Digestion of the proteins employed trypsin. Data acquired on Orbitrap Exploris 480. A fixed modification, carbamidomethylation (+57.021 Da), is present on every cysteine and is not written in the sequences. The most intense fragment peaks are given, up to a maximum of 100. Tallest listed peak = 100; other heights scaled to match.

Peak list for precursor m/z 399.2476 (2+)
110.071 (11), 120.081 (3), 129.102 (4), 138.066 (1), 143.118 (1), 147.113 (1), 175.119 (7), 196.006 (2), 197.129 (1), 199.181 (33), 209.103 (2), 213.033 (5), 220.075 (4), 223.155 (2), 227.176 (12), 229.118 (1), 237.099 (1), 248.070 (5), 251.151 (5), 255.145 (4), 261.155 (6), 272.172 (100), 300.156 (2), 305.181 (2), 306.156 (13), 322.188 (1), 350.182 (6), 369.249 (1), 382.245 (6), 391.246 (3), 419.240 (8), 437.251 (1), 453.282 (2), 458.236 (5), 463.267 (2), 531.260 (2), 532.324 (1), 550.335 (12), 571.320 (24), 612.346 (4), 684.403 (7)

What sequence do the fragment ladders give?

Given a precursor m/z of 399.2476 and a charge of 2+, the neutral mass equals 796.481 Da.

Start at 19.018 (water plus a proton) and follow the y series from the C-terminus:
y1 175.119: +156.101 = R
y2 272.172: +97.053 = P
y(n) 458.236: +186.064 = tentatively W, or A + D, or E + G, order unknown
y(n) 571.320: +113.084 = L/I
y(n) 684.403: +113.083 = L/I
Going from the last y ion to the whole peptide (MH+): 113.08 = L/I

Putting the steps together: LLL(186.064 Da)PR. This is not a full sequence. Leu and Ile weigh the same, so both are written L.

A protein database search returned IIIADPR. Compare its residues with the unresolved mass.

186.064 = AD (calculated 186.064)
The whole peptide comes to 796.481 Da, against 796.481 measured.

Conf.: very likely, 95%
Fragment assignments:
175.119 → y1
272.172 → y2
458.236 → y4
571.320 → y5
684.403 → y6
227.176 → b2
255.145 → y2-NH3
199.181 → a2
300.156 → int IAD